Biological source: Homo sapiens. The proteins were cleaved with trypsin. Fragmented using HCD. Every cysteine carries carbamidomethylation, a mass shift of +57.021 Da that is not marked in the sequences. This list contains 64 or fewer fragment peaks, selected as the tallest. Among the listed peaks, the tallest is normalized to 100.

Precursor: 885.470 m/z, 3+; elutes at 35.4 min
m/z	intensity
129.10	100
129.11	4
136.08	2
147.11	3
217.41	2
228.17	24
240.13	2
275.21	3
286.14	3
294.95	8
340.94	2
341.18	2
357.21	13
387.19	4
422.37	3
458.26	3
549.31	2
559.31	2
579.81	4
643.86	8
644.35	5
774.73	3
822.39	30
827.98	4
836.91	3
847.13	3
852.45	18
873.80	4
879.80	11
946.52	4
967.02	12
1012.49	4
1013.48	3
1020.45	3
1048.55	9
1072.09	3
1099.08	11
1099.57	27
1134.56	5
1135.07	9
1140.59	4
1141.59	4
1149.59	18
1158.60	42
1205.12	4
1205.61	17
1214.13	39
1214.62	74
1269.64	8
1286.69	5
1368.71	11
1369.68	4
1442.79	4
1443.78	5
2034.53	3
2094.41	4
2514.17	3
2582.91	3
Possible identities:
1) VKETTYYDVLGVKPN[Deamidated]ATQEELKK (90%)
2) VKETTYYDVLGVKPNATQ[Deamidated]EELKK (5%)
The doubt is over which residue is modified.
Elemental formula: C119H192N28O40 | Share of listed intensity explained: 76% | Bond coverage: 14 of 22 | Protein: DnaJ homolog subfamily A member 1 (DNAJA1, P31689) | Species: Homo sapiens | Precursor neutral mass: 2653.388 Da | Stretches of unproven order: Y7-D8, V9-L10, P14-N15, A16-L21
Matched peaks (best match):
y1	147.11
y2	275.21
y8	946.52
y10	1158.60
y10++	579.81
y11	1286.69
y11++	643.86
y13	1442.79
y15++	827.98
y17++	967.02
y18++	1048.55
y19++	1099.08
y20++	1149.59
y21++	1214.13
y22+++	852.45
b2	228.17
b3	357.21
b4	458.26
b5	559.31
b11	1269.64
b12	1368.71
y1-H2O	129.10
y10-H2O	1140.59
y10-NH3	1141.59
y21-H2O++	1205.12
y21-NH3++	1205.61
prec-NH3+++	879.80
int. KPN[Deamidated]	341.18
Y immonium	136.08
y21++ isotope	1214.62